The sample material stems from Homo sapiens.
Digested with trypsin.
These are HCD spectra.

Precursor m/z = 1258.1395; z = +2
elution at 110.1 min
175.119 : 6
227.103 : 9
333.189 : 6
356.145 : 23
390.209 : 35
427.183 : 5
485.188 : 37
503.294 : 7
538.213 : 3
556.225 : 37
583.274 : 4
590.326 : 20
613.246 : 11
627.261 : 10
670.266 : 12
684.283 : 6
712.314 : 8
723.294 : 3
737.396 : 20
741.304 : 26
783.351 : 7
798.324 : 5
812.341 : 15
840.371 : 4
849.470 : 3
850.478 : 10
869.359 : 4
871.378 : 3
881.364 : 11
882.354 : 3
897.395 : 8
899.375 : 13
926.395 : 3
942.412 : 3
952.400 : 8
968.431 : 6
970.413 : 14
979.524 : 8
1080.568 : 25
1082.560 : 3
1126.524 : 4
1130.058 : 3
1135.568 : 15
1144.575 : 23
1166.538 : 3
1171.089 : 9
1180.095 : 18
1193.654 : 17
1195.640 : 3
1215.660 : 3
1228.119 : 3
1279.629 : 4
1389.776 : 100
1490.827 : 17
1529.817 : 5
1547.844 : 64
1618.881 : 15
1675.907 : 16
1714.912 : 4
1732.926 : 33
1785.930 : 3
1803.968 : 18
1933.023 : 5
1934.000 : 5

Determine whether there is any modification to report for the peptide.
Yes, the peptide bears carbamylation on the N-terminus.

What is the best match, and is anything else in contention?
- [Carbamyl]-LAPEEEAGGAGTPVITEIFSLGGTR - confident, 99%

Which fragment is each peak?
| m/z | ion |
|---|---|
| 175.119 | y1+ |
| 333.189 | y3+ |
| 390.209 | y4+ |
| 503.294 | y5+ |
| 590.326 | y6+ |
| 737.396 | y7+ |
| 850.478 | y8+ |
| 979.524 | y9+ |
| 1080.568 | y10+ |
| 1193.654 | y11+ |
| 1389.776 | y13+ |
| 1490.827 | y14+ |
| 1547.844 | y15+ |
| 1618.881 | y16+ |
| 1675.907 | y17+ |
| 1732.926 | y18+ |
| 1803.968 | y19+ |
| 1144.575 | y23++ |
| 1180.095 | y24++ |
| 583.274 | b5+ |
| 712.314 | b6+ |
| 783.351 | b7+ |
| 840.371 | b8+ |
| 897.395 | b9+ |
| 968.431 | b10+ |
| 1714.912 | y18-H2O+ |
| 1135.568 | y23-H2O++ |
| 1171.089 | y24-H2O++ |
| 227.103 | internal PE |
| 356.145 | internal PEE |
| 427.183 | internal APEE |
| 485.188 | internal PEEE |
| 556.225 | internal PEEEA |
| 613.246 | internal PEEEAG |

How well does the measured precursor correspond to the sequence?
Calculation gives m/z 1258.1374, hence an error of +1.7 ppm.

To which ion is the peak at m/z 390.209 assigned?
The peak at m/z 390.209 is y4+: the last 4 residues (GGTR), charge 1+.

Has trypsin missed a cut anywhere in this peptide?
None.

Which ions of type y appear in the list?
y1, y3, y4, y5, y6, y7, y8, y9, y10, y11, y13, y14, y15, y16, y17, y18, y19, y23 and y24.